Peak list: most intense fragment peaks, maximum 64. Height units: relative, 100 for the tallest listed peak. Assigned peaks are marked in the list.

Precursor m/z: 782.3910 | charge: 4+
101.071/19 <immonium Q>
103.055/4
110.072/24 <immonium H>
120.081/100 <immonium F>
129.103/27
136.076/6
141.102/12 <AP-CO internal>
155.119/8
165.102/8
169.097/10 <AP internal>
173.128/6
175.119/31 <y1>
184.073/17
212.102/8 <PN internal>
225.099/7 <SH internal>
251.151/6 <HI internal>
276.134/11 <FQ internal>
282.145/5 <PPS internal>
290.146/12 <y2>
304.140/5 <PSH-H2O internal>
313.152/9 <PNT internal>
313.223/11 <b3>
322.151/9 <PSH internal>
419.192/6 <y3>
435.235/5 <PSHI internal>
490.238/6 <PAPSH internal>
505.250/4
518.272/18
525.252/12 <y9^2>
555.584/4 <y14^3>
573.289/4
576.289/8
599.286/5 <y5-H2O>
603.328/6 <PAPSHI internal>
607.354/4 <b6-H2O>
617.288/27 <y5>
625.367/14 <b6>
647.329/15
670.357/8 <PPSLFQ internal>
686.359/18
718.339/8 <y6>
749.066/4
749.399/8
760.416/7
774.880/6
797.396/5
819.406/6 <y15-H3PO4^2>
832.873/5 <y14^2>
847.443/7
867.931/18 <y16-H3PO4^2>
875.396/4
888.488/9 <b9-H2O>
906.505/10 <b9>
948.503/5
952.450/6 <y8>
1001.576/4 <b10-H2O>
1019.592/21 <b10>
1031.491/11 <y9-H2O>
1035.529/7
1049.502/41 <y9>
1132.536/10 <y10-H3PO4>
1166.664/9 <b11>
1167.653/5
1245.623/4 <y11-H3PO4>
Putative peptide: KLAPNTPPSLFQPAPSHIT[Phospho]PPHTPTEDR 95%
Chemical formula: C137H213N38O44P
Monoisotopic mass: 3125.5335 Da
Share of listed intensity explained: 73%
Bonds covered: 13 of 27
Protein: Trehalose phosphate synthase (NCU00793, Q7SFT8)
Residues: 38-65
Species: Neurospora crassa

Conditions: Species of origin: Neurospora crassa. Proteins were digested with trypsin. The spectra were recorded on Q Exactive.